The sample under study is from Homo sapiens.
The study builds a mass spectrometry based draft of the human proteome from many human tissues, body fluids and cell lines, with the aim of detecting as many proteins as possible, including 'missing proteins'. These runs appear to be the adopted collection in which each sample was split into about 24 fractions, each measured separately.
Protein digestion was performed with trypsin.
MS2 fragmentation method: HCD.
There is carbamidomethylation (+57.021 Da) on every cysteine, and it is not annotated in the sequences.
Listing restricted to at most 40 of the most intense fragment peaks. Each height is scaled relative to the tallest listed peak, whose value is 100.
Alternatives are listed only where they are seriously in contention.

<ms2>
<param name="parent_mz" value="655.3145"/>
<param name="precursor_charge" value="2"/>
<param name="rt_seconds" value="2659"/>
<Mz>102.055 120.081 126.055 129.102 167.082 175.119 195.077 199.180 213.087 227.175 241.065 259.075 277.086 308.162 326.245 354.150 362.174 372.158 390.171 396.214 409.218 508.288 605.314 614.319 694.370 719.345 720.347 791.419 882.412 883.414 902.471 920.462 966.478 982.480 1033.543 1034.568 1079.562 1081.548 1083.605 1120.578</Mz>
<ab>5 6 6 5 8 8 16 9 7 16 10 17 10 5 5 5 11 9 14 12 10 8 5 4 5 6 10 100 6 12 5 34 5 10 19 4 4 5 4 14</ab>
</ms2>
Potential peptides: {"(ac)-M(ox)SLEPWVAYR": "very high, 99%"}
Formula: C60H88N14O17S | Theoretical neutral mass: 1308.6173 Da | Error: -2.1 ppm | Intensity explained: 65% | Backbone bonds with an ion: 8 of 9 | Protein match: Cytochrome P450 11B1, mitochondrial (CYP11B1, P15538) | Neutral mass: 1308.614 Da | Residues the ladder does not order: A8-Y9
Peak labels:
imm. E 102.06
y1 175.12
b2-CH4SO 213.09
b2-H2O 259.08
b2 277.09
a3 362.17
b3-H2O 372.16
b3 390.17
y6 2+ 396.21
y3 409.22
y4 508.29
y5 694.37
y6 791.42
b7-H2O 883.41
y7 920.46
y8 1033.54
y9 1120.58